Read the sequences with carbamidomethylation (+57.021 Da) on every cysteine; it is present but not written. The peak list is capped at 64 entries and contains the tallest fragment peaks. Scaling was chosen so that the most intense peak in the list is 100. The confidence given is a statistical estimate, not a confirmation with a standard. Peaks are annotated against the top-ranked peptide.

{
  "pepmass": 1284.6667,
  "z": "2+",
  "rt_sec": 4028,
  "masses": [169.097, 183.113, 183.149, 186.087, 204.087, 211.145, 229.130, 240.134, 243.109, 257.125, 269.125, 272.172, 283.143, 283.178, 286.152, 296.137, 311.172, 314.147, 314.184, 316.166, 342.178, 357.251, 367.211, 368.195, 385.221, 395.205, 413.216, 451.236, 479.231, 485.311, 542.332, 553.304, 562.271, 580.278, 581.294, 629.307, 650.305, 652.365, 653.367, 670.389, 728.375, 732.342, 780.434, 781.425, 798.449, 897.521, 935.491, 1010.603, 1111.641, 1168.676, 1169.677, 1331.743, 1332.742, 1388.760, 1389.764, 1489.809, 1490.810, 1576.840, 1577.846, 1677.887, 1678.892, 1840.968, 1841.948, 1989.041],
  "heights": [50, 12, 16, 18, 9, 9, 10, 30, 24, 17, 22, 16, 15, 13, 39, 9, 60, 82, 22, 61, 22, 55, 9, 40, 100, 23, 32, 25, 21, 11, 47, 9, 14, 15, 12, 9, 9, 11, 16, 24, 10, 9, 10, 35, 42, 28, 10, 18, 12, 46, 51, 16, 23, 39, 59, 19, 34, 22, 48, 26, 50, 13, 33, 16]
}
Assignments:
mz,ion
357.251,y3 +PIK
485.311,y5 +GA
542.332,y6 +G
670.389,y7 +Q
798.449,y8 +Q
897.521,y9 +V
1010.603,y10 +L
1111.641,y11 +T
1168.676,y12 +G
1331.743,y13 +Y
1388.760,y14 +G
1489.809,y15 +T
1576.840,y16 +S
1677.887,y17 +T
1840.968,y18 +Y
186.087,b3 +AGG
257.125,b4 +A
314.147,b5 +G
413.216,b6 +V
728.375,b9 +PAF
653.367,y7-NH3
781.425,y8-NH3
296.137,b5-H2O
395.205,b6-H2O
229.130,a4
286.152,a5
385.221,a6
243.109,int. QGG
283.143,int. GGAP
316.166,int. PAF
479.231,int. PAFY
580.278,int. PAFYT
1169.677,y12 isotope
1332.742,y13 isotope
1389.764,y14 isotope
1678.892,y17 isotope
Potential peptides:
- AGGAGVPAFYTSTGYGTLVQQGGAPIK [99%]
Molecular formula: C116H178N30O36; Monoisotopic mass: 2567.3020 Da; Precursor mass error: +6.6 ppm; Share of listed intensity explained: 66%; Bond coverage: 19 of 26; Protein's organism: Zalophus californianus; Measured neutral mass: 2567.319 Da; Order taken from the database: A1-G3, P7-F9, G23-A24, P25-K27

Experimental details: The material is from Zalophus californianus. Recorded for this sample: material: cerebrospinal fluid; setting: stranded animals in rehabilitation, collected post-mortem. Digestion protease: trypsin. Instrument of acquisition: Orbitrap Fusion Lumos.